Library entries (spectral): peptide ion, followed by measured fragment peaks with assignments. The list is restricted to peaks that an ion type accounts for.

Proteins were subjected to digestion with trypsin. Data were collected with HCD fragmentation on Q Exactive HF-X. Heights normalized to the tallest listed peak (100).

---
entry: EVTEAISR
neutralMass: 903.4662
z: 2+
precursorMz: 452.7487
masses: [102.057, 157.111, 175.122, 201.126, 203.105, 211.111, 213.090, 229.120, 231.101, 245.128, 262.155, 302.139, 312.159, 329.684, 338.689, 375.241, 441.208, 446.279, 512.245, 557.315, 575.323, 658.356, 676.370, 775.443]
heights: [11, 2, 11, 71, 14, 31, 7, 12, 22, 4, 29, 10, 16, 6, 5, 27, 5, 76, 2, 7, 36, 7, 100, 2]
ion: ["a1", "y1-H2O", "y1", "a2", "int(TE-CO)", "b2-H2O", "int(TE-H2O)", "b2", "int(TE)", "y2-NH3", "y2", "int(TEA)", "b3-H2O", "y6-H2O 2+", "y6 2+", "y3", "b4-H2O", "y4", "b5-H2O", "y5-H2O", "y5", "y6-H2O", "y6", "y7"]
Posterior probability: 0.99